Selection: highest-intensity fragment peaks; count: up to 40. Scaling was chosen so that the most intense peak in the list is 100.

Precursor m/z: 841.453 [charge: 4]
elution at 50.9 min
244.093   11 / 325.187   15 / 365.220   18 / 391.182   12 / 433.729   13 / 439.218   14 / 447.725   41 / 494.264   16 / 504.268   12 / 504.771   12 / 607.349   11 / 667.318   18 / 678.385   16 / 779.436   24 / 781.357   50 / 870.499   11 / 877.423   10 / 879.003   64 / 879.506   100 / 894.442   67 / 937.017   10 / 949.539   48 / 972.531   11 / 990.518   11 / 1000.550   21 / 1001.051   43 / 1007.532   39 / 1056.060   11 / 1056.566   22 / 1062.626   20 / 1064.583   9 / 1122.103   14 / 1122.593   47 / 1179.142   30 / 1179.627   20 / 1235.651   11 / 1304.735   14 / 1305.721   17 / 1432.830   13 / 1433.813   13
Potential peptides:
* GNHASTVNLLLDQGADPQVKNQLGITALEFAK	0.99
Elemental formula: C147H240N42O48 | Bonds covered: 17 of 31 | Measured neutral mass: 3361.783 Da
Ions assigned: 365.220 y3 | 494.264 y4 | 607.349 y5 | 678.385 y6 | 779.436 y7 | 949.539 y9 | 1062.626 y10 | 1304.735 y12 | 1432.830 y13 | 879.003 y16^2 | 1000.550 y19^2 | 1064.583 y20^2 | 1122.103 y21^2 | 667.318 b7 | 781.357 b8 | 391.182 b8^2 | 894.442 b9 | 447.725 b9^2 | 1007.532 b10 | 504.268 b10^2 | 1235.651 b12 | 870.499 y16-NH3^2 | 1056.060 y20-NH3^2 | 877.423 b9-NH3 | 439.218 b9-NH3^2 | 990.518 b10-NH3 | 244.093 int. DQ | 325.187 int. PQV | 504.771 b10^2+i | 879.506 y16^2+i | 1001.051 y19^2+i | 1056.566 y20-NH3^2+i

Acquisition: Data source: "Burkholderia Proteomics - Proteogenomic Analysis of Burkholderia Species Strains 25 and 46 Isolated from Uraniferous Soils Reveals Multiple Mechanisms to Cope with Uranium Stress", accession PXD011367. The analysed material came from Burkholderia sp. H5.7(2011). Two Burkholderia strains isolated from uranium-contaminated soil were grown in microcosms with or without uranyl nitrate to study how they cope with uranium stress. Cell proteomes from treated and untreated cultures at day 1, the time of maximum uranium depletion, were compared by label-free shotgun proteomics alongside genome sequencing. Sample conditions: strain: SRS-46; genome: SAMN08567954; material: cells; treatment: untreated (no uranium); dose: 0 µM uranium; time: 1 day; medium: 4 M medium with 0.04% yeast extract. Digested with trypsin. The data come from Q Exactive.